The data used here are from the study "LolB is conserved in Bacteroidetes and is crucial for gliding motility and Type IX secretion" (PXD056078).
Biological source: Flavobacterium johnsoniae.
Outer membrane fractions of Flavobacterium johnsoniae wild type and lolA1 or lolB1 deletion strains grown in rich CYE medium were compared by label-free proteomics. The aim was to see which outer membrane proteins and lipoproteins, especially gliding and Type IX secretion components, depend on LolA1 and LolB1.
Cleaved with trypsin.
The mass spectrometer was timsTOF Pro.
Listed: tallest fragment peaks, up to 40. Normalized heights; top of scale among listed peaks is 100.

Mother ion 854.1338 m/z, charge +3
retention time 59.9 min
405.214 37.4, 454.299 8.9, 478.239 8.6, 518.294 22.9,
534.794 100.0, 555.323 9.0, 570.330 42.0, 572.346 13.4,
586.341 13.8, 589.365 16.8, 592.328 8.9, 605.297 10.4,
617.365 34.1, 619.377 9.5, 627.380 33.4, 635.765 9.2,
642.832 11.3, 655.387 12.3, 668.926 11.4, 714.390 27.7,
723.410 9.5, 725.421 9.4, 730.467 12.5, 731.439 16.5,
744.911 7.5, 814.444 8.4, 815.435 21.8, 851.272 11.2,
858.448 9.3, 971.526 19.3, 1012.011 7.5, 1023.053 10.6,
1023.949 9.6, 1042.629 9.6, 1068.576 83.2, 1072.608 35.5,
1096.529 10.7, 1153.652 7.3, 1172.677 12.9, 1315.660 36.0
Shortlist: {"GYIAIVLDNIVYSAPGVTSGPIAGGR": "90%"}
Mods: none | Molecular formula: C116H186N30O35 | Explained intensity: 56% | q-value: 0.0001 | Observed mass: 2559.380 Da | Residues whose order the peaks leave open: G1-A4, L7-D8, N9-I10, V11-A14, G16-V17, S19-G20, P21-R26
Peak annotations: 534.794 = y12(2+); 1068.576 = y12; 570.330 = y6; 405.214 = b4; 1072.608 = b10; 617.365 = b6; 714.390 = y8; 518.294 = b5; 815.435 = y9; 971.526 = y11; 858.448 = y18(2+); 1153.652 = b11-18